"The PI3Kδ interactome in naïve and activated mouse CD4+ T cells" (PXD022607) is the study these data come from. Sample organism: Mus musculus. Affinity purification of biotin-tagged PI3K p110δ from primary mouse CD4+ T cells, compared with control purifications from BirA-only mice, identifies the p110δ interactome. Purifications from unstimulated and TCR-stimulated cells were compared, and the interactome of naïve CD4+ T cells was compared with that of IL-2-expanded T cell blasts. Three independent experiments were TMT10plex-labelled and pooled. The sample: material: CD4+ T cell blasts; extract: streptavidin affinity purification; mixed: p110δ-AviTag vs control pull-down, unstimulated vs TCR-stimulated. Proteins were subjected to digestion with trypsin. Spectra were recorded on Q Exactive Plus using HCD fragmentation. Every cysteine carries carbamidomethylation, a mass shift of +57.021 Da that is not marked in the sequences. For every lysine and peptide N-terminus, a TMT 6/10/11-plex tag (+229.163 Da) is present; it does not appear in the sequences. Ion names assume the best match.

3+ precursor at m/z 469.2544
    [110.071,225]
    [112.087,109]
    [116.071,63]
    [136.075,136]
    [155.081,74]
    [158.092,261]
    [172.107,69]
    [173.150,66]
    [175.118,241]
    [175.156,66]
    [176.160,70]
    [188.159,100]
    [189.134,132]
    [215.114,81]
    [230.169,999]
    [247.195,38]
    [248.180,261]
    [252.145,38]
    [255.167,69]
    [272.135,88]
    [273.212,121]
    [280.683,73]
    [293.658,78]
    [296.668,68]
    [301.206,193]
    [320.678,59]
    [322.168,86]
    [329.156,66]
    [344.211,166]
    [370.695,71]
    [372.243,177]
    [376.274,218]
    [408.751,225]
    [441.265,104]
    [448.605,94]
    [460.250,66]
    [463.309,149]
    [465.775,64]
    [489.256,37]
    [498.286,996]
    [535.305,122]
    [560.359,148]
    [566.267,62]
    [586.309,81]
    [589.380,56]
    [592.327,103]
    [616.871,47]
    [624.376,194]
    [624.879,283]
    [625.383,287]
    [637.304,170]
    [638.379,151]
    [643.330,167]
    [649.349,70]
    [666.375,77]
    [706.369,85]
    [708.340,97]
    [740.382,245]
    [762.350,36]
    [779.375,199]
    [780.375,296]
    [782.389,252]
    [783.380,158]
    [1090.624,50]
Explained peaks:
imm(H) 110.071
imm(Y) 136.075
y1-17 172.107
y1 189.134
tag ion 230.169
y4^2 293.658
y5^2 322.168
b2 344.211
y6^2 370.695
b3 441.265
y3 489.256
b4 498.286
y4 586.309
a6 638.379
y5 643.330
b6 666.375
y6 740.382
Plausible peptides: {"GGPGPAPGPYHR[Methyl]": "85%", "other": "15%"}
Molecular formula: C61[13C]4H97N18[15N]O16
Monoisotopic mass: 1404.7465 Da
Precursor error: -3.7 ppm
Share of listed intensity explained: 39%
Backbone bonds with an ion: 8 of 11
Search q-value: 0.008
Neutral mass: 1404.741 Da
Stretches of unproven order: G1-G2, P5-A6, Y10-H11